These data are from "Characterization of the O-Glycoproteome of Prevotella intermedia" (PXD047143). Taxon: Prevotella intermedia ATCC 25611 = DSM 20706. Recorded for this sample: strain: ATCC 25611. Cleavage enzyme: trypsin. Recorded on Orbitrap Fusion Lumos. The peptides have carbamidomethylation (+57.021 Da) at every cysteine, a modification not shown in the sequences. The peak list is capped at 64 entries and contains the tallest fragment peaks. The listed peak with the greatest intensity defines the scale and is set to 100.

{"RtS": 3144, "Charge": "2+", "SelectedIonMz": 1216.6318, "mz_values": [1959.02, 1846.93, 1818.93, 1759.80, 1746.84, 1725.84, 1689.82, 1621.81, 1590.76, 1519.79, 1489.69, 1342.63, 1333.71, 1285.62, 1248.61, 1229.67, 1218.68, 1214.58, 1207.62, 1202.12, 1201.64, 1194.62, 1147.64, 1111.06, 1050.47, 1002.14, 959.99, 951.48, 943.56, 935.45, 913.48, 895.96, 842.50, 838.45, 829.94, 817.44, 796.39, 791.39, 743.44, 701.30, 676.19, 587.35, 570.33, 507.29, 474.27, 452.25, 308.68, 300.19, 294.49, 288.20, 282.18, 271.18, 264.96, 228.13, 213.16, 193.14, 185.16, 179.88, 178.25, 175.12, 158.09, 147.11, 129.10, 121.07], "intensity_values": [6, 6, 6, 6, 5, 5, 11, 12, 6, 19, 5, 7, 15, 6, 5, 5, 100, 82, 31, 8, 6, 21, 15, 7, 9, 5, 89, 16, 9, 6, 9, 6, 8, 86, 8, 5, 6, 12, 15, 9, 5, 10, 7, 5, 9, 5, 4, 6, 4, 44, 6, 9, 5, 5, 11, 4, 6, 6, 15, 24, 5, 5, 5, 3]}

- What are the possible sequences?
  VISVDQDRWDAGFTVGVLGELR
Assignment confidence: very high, 99%
Could also be: n/a

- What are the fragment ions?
  158.09 y1-NH3, 175.12 y1, 185.16 a2, 213.16 b2, 271.18 y2-NH3, 282.18 b3-H2O, 288.20 y2, 300.19 b3, 474.27 y4, 570.33 y5-NH3, 587.35 y5, 743.44 y7, 829.94 y15-NH3++, 838.45 y15++, 842.50 y8, 895.96 y16++, 913.48 b8, 943.56 y9, 951.48 y17-NH3++, 959.99 y17++, 1147.64 y11, 1201.64 y12-NH3, 1207.62 precursor-H2O++, 1214.58 b10, 1218.68 y12, 1285.62 b11, 1333.71 y13, 1342.63 b12, 1519.79 y14, 1590.76 b14, 1689.82 b15, 1746.84 b16

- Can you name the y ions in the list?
  y1, y2, y4, y5, y7, y8, y9, y11, y12, y13, y14, y15, y16 and y17.